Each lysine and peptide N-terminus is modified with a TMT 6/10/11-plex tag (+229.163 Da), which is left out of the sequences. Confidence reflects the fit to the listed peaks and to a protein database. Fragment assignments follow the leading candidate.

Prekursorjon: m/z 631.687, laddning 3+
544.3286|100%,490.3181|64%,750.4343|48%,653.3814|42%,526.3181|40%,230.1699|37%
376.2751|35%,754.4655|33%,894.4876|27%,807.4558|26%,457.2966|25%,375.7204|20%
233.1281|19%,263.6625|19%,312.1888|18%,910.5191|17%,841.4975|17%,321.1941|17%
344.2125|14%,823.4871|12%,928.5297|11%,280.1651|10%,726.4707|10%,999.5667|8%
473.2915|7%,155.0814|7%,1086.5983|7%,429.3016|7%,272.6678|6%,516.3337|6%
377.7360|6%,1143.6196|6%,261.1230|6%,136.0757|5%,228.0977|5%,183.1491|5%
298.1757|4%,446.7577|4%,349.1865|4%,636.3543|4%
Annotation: y1 +K 376.2751, y2 +N 490.3181, y3 +Y 653.3814, y4 +P 750.4343, y4 2+ 375.7204, y5 +G 807.4558, y6 +S 894.4876, b1 +N 344.2125, b2 +L 457.2966, b3 +S 544.3286, b5 +PL 754.4655, b6 +S 841.4975, b7 +S 928.5297, b8 +A 999.5667, b9 +S 1086.5983, b10 +G 1143.6196, y2-NH3 473.2915, y3-NH3 636.3543, b3-H2O 526.3181, b6-H2O 823.4871, b7-H2O 910.5191, a2 429.3016, a3 516.3337, a5 726.4707, internal GP 155.0814, internal PY-CO 233.1281, internal PY 261.1230, internal LSP-H2O 280.1651, internal LSP 298.1757, immonium Y 136.0757, intact tag 230.1699
Sequence: NLSPLSSASGPYNK (prob. 99%)
Modified residues: only the fixed ones | Taxon: Drosophila melanogaster | Observed mass: 1892.039 Da | Order not shown by the fragments: P4-L5

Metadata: Species of origin: Drosophila melanogaster. The protease here was trypsin. Acquisition details: instrument Orbitrap Fusion, fragmentation HCD.